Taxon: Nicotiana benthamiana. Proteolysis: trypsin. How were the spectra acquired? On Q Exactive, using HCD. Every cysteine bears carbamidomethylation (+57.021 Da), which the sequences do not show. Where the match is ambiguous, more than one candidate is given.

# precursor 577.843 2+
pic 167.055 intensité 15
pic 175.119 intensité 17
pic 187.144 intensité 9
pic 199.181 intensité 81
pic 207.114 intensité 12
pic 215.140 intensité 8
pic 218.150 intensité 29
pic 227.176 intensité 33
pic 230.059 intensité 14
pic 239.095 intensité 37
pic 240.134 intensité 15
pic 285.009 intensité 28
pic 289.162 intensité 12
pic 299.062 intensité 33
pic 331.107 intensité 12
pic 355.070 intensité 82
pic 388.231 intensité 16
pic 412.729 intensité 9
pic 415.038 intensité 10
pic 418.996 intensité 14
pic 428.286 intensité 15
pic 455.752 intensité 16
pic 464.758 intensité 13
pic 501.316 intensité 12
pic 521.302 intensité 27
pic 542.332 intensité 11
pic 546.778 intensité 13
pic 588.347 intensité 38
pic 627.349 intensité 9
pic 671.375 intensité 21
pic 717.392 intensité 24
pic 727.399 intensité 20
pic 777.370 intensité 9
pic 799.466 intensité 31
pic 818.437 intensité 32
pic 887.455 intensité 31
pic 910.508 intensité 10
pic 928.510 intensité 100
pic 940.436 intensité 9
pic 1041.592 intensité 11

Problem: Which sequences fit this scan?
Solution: IIEKENPIAK
ID confidence: very high
Also possible: none in contention

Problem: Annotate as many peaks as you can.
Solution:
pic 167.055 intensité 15 none
pic 175.119 intensité 17 none
pic 187.144 intensité 9 none
pic 199.181 intensité 81 a_2
pic 207.114 intensité 12 none
pic 215.140 intensité 8 none
pic 218.150 intensité 29 y_2
pic 227.176 intensité 33 b_2
pic 230.059 intensité 14 none
pic 239.095 intensité 37 none
pic 240.134 intensité 15 none
pic 285.009 intensité 28 none
pic 289.162 intensité 12 none
pic 299.062 intensité 33 none
pic 331.107 intensité 12 none
pic 355.070 intensité 82 none
pic 388.231 intensité 16 none
pic 412.729 intensité 9 b_7 2+
pic 415.038 intensité 10 none
pic 418.996 intensité 14 none
pic 428.286 intensité 15 y_4
pic 455.752 intensité 16 y_8-H2O 2+
pic 464.758 intensité 13 y_8 2+
pic 501.316 intensité 12 none
pic 521.302 intensité 27 y_9 2+
pic 542.332 intensité 11 y_5
pic 546.778 intensité 13 none
pic 588.347 intensité 38 none
pic 627.349 intensité 9 none
pic 671.375 intensité 21 y_6
pic 717.392 intensité 24 none
pic 727.399 intensité 20 b_6
pic 777.370 intensité 9 none
pic 799.466 intensité 31 y_7
pic 818.437 intensité 32 none
pic 887.455 intensité 31 none
pic 910.508 intensité 10 y_8-H2O
pic 928.510 intensité 100 y_8
pic 940.436 intensité 9 none
pic 1041.592 intensité 11 y_9

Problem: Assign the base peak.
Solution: Ion: y_8. m/z: 928.510. Corresponds to the last 8 residues (EKENPIAK), charge 1+.

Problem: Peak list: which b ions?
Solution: b2, b6 and b7.

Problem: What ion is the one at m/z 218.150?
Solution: The ion at m/z 218.150 is y_2, corresponding to the last 2 residues (AK), charge 1+.

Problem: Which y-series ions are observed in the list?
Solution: y2, y4, y5, y6, y7, y8 and y9.